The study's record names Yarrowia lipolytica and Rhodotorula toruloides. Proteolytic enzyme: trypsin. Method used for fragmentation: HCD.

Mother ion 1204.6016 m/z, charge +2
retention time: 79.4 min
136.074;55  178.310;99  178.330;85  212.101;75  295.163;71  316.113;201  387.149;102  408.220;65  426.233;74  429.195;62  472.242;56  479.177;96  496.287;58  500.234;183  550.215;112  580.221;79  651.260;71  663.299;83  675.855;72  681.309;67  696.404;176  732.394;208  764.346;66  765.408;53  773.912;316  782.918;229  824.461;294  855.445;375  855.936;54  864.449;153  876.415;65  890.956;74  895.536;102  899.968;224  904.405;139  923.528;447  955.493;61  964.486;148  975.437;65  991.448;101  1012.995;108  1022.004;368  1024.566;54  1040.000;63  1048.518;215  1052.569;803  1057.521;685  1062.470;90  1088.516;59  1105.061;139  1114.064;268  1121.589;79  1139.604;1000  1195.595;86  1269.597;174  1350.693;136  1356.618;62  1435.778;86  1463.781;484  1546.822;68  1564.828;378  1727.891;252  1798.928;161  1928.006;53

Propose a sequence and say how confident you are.
RPLESIQVESPNLTYAEDALY (99%)

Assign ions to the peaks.
- immonium Y, 136.074
- int(PN), 212.101
- y(2), 295.163
- int(AED), 316.113
- int(AEDA), 387.149
- int(PNLT), 426.233
- int(EDAL), 429.195
- int(YAED), 479.177
- b(4), 496.287
- y(6)-H2O, 663.299
- b(12)(2+), 675.855
- y(6), 681.309
- b(6), 696.404
- b(13)(2+), 732.394
- b(14)-H2O(2+), 773.912
- b(14)(2+), 782.918
- b(7), 824.461
- b(15)-H2O(2+), 855.445
- b(15)-NH3(2+), 855.936
- b(15)(2+), 864.449
- b(16)-H2O(2+), 890.956
- a(8), 895.536
- b(16)(2+), 899.968
- b(8), 923.528
- b(17)-H2O(2+), 955.493
- b(17)(2+), 964.486
- b(18)-H2O(2+), 1012.995
- b(18)(2+), 1022.004
- b(19)-H2O(2+), 1048.518
- b(9), 1052.569
- b(19)(2+), 1057.521
- b(20)-H2O(2+), 1105.061
- b(20)(2+), 1114.064
- b(10)-H2O, 1121.589
- b(10), 1139.604
- prec-H2O(2+), 1195.595
- y(11), 1269.597
- b(12), 1350.693
- y(12), 1356.618
- a(13), 1435.778
- b(13), 1463.781
- b(14)-H2O, 1546.822
- b(14), 1564.828
- b(15), 1727.891
- b(16), 1798.928

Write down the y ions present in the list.
y2, y6, y11 and y12.

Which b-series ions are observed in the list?
b4, b6, b7, b8, b9, b10, b12, b13, b14, b15, b16, b17, b18, b19 and b20.

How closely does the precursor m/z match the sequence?
Calculated m/z 1204.6026 implies an error of -0.9 ppm.